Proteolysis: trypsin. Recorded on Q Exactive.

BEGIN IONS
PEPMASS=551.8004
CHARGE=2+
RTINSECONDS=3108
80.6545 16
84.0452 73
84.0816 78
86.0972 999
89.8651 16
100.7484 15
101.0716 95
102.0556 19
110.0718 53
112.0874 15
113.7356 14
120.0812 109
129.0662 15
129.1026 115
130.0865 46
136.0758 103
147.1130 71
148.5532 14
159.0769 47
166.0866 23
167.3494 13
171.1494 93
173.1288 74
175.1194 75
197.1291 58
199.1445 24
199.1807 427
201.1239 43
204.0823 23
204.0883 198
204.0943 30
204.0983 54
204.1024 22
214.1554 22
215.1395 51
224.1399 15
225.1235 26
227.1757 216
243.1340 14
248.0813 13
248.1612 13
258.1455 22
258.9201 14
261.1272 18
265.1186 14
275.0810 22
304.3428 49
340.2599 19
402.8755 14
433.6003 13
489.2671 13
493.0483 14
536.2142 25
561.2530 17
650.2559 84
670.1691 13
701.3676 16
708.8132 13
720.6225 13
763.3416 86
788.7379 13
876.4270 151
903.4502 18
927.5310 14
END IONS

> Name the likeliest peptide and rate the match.
IILINC[+57.0215]NDK
Probability: 98%

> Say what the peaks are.
86.0972: immonium L/I, 199.1807: a2, 227.1757: b2, 876.4270: y7, 129.1026: y1-H2O, 763.3416: y6, 650.2559: y5, 84.0816: immonium K-NH3, 147.1130: y1, 130.0865: y1-NH3, 536.2142: y4, 275.0810: int NC[+57.0215], 340.2599: b3